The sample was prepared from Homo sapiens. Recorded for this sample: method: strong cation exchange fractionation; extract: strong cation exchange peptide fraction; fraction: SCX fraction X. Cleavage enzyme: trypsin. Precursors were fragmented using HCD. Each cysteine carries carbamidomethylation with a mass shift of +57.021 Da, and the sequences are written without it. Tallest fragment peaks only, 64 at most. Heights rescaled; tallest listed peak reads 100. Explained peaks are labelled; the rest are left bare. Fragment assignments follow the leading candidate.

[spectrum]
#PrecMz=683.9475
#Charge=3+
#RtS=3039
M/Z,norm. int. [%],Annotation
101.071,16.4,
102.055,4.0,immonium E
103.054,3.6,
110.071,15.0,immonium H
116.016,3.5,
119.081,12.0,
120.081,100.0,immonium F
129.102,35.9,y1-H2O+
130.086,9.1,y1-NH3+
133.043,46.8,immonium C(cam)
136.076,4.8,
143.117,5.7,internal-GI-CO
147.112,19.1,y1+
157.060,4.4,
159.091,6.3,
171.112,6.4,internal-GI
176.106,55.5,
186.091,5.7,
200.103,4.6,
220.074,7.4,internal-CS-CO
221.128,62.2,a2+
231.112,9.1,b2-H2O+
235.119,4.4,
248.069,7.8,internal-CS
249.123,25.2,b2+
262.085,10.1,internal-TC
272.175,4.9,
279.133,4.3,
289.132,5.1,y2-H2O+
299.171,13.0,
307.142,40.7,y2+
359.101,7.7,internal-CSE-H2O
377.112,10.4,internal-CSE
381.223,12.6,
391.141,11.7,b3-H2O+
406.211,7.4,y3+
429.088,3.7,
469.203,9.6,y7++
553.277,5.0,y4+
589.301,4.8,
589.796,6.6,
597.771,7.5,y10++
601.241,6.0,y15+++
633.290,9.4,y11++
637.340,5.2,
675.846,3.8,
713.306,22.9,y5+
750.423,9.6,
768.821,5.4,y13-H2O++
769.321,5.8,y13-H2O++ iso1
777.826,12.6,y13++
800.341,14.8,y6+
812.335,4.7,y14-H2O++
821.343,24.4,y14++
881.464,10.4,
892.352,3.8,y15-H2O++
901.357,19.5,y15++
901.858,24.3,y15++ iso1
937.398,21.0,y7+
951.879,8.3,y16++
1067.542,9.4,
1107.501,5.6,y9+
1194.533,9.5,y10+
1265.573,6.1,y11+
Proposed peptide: FTCSECASGIHSCFVCK [very high]
Calculated mass: 2048.8213 Da
Intensity explained: 76%
Backbone bonds with an ion: 14 of 16
Protein: Histone-lysine N-methyltransferase NSD2 (NSD2, O96028)
Organism: Homo sapiens
Neutral mass: 2048.821 Da